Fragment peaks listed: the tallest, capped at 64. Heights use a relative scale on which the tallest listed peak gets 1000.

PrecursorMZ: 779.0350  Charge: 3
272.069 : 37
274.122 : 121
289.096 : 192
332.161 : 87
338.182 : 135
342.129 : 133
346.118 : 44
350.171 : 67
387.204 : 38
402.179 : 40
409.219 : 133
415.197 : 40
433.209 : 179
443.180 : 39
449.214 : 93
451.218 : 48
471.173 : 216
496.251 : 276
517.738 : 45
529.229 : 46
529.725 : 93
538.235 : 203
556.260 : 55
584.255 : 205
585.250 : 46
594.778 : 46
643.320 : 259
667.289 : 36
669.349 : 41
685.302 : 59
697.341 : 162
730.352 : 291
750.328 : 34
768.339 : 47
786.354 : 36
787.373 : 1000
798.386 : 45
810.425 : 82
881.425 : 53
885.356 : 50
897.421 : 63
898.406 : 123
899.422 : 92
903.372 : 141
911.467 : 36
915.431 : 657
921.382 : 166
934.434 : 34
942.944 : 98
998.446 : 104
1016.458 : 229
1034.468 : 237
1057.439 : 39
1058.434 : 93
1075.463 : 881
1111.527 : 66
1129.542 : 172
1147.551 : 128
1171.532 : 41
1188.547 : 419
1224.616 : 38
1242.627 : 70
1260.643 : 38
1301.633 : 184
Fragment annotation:
y2+: 338.182
y3+: 409.219
y4+: 496.251
y5+: 643.320
y6+: 730.352
y7+: 787.373
y8+: 915.431
y9+: 1075.463
y9++: 538.235
y10+: 1188.547
y10++: 594.778
y11+: 1301.633
y16++: 942.944
b3+: 350.171
b4+: 451.218
b8+: 921.382
b9+: 1034.468
b10+: 1147.551
b11+: 1260.643
y8-H2O+: 897.421
y8-NH3+: 898.406
y8-H2O++: 449.214
y9-NH3+: 1058.434
y9-H2O++: 529.229
y9-NH3++: 529.725
y16-NH3++: 934.434
b3-H2O+: 332.161
b4-H2O+: 433.209
b8-H2O+: 903.372
b9-H2O+: 1016.458
b10-H2O+: 1129.542
b11-H2O+: 1242.627
int. LC(cam): 274.122
int. C(cam)Q: 289.096
int. PED: 342.129
int. C(cam)QG: 346.118
int. LLC(cam): 387.204
int. LC(cam)Q: 402.179
int. TPED: 443.180
int. PEDE: 471.173
int. PEDEI: 584.255
int. PEDEIL: 697.341
Best match: TFTTPEDEILLC(cam)QGSFSAYR
Posterior probability: 0.99
Could also be: none
PTMs: carbamidomethylation on C12
Share of listed intensity explained: 88%
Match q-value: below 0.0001
Source protein: Histidinol-phosphate aminotransferase (hisC, Q1D556)
Protein's organism: Myxococcus xanthus
Order taken from the database: T1-T3, P5-E8, Y19-R20

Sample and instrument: Origin (species): Myxococcus xanthus DK 1622. Conditions of this sample: strain: DK1622 background; material: cells. Proteins were subjected to digestion with trypsin. Setup: Orbitrap Exploris 480, HCD.